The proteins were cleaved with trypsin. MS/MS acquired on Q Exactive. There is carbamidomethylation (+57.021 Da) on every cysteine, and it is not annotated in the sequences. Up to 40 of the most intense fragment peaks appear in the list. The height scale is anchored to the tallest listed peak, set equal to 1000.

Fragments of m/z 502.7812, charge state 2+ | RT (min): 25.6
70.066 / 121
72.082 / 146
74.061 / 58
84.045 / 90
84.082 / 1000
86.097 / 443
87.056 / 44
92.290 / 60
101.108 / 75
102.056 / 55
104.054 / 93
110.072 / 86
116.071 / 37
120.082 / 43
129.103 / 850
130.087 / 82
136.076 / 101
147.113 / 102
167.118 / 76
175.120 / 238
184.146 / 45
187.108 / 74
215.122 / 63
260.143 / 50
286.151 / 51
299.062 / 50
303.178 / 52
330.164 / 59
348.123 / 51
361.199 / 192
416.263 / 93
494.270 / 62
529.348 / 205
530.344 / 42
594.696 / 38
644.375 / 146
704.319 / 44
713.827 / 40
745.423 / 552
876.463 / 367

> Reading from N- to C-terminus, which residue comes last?
R, arginine.

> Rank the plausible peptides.
KMTDIIQR
P(correct): 0.99

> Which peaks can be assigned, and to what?
175.120  y1
303.178  y2
416.263  y3
529.348  y4
644.375  y5
745.423  y6
876.463  y7
260.143  b2
286.151  y2-NH3
101.108  a1
494.270  precursor-NH3^2+
330.164  int. TDI
348.123  int. MTD
74.061  imm. T
84.045  imm. Q-NH3
84.082  imm. K-NH3
86.097  imm. L/I
104.054  imm. M

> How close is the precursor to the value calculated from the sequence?
m/z (calc) = 502.7815; error = -0.6 ppm.

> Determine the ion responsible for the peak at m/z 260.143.
Ion b2 is the peak at m/z 260.143: the first 2 residues (KM), charge 1+.